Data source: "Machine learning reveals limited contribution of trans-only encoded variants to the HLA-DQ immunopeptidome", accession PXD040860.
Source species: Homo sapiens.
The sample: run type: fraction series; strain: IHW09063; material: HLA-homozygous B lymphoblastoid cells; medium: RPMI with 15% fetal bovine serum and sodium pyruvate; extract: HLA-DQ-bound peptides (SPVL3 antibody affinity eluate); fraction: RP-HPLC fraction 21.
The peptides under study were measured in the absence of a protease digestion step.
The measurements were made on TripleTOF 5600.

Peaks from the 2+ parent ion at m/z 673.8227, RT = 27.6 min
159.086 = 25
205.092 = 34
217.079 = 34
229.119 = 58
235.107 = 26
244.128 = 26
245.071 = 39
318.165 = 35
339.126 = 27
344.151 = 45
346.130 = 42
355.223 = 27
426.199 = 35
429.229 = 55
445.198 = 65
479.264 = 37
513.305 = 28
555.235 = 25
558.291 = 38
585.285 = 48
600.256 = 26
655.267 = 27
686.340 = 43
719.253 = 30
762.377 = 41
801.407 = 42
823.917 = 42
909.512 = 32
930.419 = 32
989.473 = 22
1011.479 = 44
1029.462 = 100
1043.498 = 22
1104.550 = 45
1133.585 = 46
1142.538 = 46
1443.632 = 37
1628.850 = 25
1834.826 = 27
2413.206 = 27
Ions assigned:
318.165 y3 +LDA
762.377 y7
989.473 y10 +AGV
229.119 b2 +LD
585.285 b6
686.340 b7 +T
930.419 b9 +DE
1029.462 b10 +V
1142.538 b11 +L
1011.479 b10-H2O
445.198 internal-VTDE
ID: LDEAGVTDEVLDA (confidence 99%)
Modified residues: none
Monoisotopic mass: 1345.6249 Da
Error: +4.4 ppm
Matched intensity: 36%
Bonds covered: 7 of 12
Organism: Homo sapiens
Observed mass: 1345.631 Da
Stretches of unproven order: L1-D2, A4-V6, D8-E9, D12-A13